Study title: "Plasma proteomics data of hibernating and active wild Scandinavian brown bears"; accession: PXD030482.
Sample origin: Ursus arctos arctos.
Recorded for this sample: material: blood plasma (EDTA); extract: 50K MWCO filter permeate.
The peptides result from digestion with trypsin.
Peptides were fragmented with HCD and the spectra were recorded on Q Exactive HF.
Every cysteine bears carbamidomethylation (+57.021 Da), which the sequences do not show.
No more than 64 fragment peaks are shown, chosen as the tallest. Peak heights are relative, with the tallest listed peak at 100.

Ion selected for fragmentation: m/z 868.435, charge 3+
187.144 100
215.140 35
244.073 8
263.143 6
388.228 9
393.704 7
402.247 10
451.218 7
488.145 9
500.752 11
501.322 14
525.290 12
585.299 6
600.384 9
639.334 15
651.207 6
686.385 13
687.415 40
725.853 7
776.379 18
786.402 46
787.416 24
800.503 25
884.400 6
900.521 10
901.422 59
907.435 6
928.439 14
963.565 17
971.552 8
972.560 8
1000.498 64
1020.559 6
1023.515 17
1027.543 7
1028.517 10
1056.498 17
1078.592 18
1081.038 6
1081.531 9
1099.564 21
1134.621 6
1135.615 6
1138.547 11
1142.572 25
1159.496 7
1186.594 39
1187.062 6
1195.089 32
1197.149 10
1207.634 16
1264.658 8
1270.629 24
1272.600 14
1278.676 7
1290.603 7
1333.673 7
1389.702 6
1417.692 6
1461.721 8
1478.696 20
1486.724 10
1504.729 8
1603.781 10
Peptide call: TILDDLRAEDQFSVVDFNHNVR
Confidence in the match: 0.99
Alternatives: n/a
Elemental formula: C113H175N33O38; Theoretical neutral mass: 2602.2776 Da; Matched intensity: 60%; Backbone bonds with an ion: 15 of 21; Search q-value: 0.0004; Residues the ladder does not order: T1-I2, L6-E9, N20-R22
Ion assignments: 388.228 y3, 525.290 y4, 639.334 y5, 786.402 y6, 393.704 y6²⁺, 901.422 y7, 451.218 y7²⁺, 1000.498 y8, 500.752 y8²⁺, 1099.564 y9, 1186.594 y10, 1333.673 y11, 1461.721 y12, 1023.515 y17²⁺, 1081.038 y18²⁺, 1138.547 y19²⁺, 1195.089 y20²⁺, 215.140 b2, 1027.543 b9, 1142.572 b10, 1270.629 b11, 1417.692 b12, 1504.729 b13, 1603.781 b14, 884.400 y7-NH3, 1486.724 b13-H2O, 187.144 a2, 1389.702 a12, 1081.531 y18²⁺ iso1